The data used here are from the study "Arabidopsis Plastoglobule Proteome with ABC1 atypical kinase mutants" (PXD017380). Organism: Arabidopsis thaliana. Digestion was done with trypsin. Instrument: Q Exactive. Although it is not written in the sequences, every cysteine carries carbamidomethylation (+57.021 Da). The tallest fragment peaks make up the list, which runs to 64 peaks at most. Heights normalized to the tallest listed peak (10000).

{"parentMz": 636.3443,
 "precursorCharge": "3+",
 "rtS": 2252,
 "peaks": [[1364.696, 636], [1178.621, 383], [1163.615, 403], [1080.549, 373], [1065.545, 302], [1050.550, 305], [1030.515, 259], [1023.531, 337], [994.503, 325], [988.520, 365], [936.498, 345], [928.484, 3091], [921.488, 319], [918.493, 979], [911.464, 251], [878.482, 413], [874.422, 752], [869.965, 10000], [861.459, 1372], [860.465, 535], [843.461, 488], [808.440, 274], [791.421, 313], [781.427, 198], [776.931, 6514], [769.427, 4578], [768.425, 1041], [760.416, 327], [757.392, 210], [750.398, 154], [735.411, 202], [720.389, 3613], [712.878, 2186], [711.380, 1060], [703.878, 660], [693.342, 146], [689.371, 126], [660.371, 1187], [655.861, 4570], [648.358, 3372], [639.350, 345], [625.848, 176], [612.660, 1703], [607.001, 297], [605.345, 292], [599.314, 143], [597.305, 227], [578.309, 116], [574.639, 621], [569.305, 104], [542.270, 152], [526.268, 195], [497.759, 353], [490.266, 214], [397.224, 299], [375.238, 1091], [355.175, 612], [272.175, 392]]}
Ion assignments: {"869.965": "y15++", "776.931": "y14++", "655.861": "y12++", "720.389": "y13++", "928.484": "y9", "861.459": "y15-NH3++", "660.371": "y6", "375.238": "y3", "711.380": "y13-H2O++", "768.425": "y14-NH3++", "918.493": "y16++", "355.175": "b3", "397.224": "internal PWL", "911.464": "y9-NH3", "597.305": "b5", "490.266": "y4", "757.392": "y7-NH3", "526.268": "internal PWLE"}
Leading candidate: APWLEP[Oxidation]LRGPNGLDLSR
How sure: likely
Other candidates: none found